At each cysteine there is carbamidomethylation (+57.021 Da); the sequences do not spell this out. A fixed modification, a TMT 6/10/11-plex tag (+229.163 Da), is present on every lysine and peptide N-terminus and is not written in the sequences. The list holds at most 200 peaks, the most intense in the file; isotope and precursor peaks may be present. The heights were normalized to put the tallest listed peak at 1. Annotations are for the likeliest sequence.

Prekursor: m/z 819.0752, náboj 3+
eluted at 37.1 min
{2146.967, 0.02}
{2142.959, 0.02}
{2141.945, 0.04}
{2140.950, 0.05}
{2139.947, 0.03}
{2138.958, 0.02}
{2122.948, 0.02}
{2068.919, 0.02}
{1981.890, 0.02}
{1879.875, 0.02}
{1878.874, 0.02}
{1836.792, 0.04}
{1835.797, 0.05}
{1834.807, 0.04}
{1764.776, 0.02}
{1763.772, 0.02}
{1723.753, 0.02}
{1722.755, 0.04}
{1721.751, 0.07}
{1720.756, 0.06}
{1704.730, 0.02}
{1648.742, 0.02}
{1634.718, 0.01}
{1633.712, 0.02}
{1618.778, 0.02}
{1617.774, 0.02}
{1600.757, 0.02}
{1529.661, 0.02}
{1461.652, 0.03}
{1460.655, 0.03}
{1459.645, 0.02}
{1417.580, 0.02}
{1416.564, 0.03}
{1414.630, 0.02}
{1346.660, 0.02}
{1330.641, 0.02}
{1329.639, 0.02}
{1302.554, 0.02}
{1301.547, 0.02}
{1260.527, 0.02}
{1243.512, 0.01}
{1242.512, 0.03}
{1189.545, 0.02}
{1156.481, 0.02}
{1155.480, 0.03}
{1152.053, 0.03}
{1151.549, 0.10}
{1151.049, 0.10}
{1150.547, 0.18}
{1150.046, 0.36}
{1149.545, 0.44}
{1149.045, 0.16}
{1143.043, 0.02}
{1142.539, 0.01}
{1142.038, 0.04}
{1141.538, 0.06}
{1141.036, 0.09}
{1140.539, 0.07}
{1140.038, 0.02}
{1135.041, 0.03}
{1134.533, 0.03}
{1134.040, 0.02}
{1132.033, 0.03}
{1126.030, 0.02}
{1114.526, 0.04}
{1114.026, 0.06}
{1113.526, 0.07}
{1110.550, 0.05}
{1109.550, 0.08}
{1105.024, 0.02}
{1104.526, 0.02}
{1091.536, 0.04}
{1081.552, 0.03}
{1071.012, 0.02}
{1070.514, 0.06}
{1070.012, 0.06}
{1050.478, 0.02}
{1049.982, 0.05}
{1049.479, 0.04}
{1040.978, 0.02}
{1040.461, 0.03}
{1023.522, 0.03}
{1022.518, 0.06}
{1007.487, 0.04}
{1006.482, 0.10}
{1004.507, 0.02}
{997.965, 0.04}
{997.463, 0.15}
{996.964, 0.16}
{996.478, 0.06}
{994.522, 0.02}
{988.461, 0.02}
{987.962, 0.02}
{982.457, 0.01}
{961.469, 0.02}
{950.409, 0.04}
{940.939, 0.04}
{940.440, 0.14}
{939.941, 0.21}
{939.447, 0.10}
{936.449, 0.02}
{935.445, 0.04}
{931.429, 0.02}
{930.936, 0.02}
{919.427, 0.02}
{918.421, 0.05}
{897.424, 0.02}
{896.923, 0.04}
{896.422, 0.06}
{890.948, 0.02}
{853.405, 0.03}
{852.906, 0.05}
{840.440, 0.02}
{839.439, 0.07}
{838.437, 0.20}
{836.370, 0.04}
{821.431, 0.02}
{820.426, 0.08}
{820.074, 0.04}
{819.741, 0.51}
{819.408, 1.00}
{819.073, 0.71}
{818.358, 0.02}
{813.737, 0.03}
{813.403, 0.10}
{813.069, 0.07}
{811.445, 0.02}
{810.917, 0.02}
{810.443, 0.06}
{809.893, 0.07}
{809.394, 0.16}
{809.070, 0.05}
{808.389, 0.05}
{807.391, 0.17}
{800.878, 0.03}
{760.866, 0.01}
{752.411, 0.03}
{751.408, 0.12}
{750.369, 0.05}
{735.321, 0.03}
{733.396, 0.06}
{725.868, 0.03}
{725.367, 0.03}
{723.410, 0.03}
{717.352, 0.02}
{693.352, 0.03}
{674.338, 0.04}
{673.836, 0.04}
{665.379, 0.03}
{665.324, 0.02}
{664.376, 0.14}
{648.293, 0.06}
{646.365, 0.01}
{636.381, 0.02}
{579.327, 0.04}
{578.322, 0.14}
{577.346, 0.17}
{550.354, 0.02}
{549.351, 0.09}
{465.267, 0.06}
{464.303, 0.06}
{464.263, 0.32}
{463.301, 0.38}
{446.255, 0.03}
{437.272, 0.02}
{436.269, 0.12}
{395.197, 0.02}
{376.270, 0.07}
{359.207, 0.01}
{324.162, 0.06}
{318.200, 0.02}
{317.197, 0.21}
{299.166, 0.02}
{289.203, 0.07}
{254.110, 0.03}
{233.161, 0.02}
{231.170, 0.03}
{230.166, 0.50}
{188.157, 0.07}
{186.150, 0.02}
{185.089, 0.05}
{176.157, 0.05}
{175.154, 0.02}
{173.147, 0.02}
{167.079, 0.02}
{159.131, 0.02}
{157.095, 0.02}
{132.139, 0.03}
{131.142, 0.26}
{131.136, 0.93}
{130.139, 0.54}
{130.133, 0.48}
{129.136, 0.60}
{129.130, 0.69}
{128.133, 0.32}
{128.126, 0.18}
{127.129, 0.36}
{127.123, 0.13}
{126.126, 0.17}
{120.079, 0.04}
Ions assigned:
imm(F): 120.08
reporter ion: 126.13
reporter ion: 127.12
reporter ion: 127.13
reporter ion: 128.13
reporter ion: 128.13
reporter ion: 129.13
reporter ion: 129.14
reporter ion: 130.13
reporter ion: 130.14
reporter ion: 131.14
reporter ion: 131.14
reporter ion+i: 132.14
internal SP-CO: 157.10
internal SP-H2O: 167.08
internal SP: 185.09
cleaved tag: 230.17
cleaved tag+i: 231.17
a1: 289.20
b1: 317.20
b1+i: 318.20
y1: 376.27
y6-H2O²⁺: 395.20
a2: 436.27
a2+i: 437.27
b2-H2O: 446.26
y2: 463.30
b2: 464.26
y2+i: 464.30
b2+i: 465.27
a3: 549.35
a3+i: 550.35
b3: 577.35
y3: 578.32
y3+i: 579.33
a4: 636.38
b4-H2O: 646.37
b4: 664.38
y11-NH3²⁺: 665.32
b4+i: 665.38
y11²⁺: 673.84
y11²⁺+i: 674.34
y4: 693.35
y12²⁺: 717.35
a5: 723.41
b12²⁺: 725.37
b12²⁺+i: 725.87
b5-H2O: 733.40
y5: 750.37
b5: 751.41
b5+i: 752.41
y13²⁺: 760.87
y14-NH3²⁺: 800.88
y6: 807.39
y6+i: 808.39
y14²⁺: 809.39
y14²⁺+i: 809.89
a6: 810.44
a6+i: 811.45
precursor-H2O³⁺: 813.07
precursor-H2O³⁺+i: 813.40
precursor-H2O³⁺+2i: 813.74
precursor³⁺: 819.07
precursor³⁺+i: 819.41
precursor³⁺+2i: 819.74
precursor³⁺+3i: 820.07
b6: 838.44
b6+i: 839.44
b6+2i: 840.44
y15²⁺: 852.91
y15²⁺+i: 853.41
y16²⁺: 896.42
y16²⁺+i: 896.92
y16²⁺+2i: 897.42
y7-NH3: 918.42
y7-NH3+i: 919.43
b17-NH3²⁺: 930.94
b17-NH3²⁺+i: 931.43
y7: 935.45
y7+i: 936.45
b17²⁺: 939.45
y17²⁺: 939.94
y17²⁺+i: 940.44
y17²⁺+2i: 940.94
b18-H2O²⁺: 987.96
b18-H2O²⁺+i: 988.46
a8: 994.52
y18²⁺: 996.48
b18²⁺: 996.96
b18²⁺+i: 997.46
b18²⁺+2i: 997.97
b8-H2O: 1004.51
y8: 1006.48
y8+i: 1007.49
b8: 1022.52
b8+i: 1023.52
y19²⁺: 1070.01
y19²⁺+i: 1070.51
y19²⁺+2i: 1071.01
a9: 1081.55
b9-H2O: 1091.54
b9: 1109.55
b9+i: 1110.55
y11-NH3: 1329.64
y11-NH3+i: 1330.64
y11: 1346.66
y14-NH3: 1600.76
y14: 1617.77
y14+i: 1618.78
y17: 1878.87
y17+i: 1879.88
Top hit: SFISSSPSSPSRAQGGDDSK
Est. probability: 99%
Modified residues: only the fixed ones
Molecular formula: C97[13C]8H169N27[15N]2O38
Monoisotopic mass: 2454.2392 Da
Share of listed intensity explained: 77%
Cleavages seen: 17 of 19
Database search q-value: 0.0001
Observed mass: 2454.204 Da
Order taken from the database: P10-R12

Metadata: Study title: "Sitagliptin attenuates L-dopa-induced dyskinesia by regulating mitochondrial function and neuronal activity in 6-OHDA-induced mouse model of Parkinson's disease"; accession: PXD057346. Species of origin: Mus musculus. Experimental condition: run type: fraction series; material: striatum; mixed conditions: vehicle + L-dopa and sitagliptin + L-dopa; fraction: fraction 01. The digesting enzyme was trypsin. Acquired on Orbitrap Exploris 240 with HCD.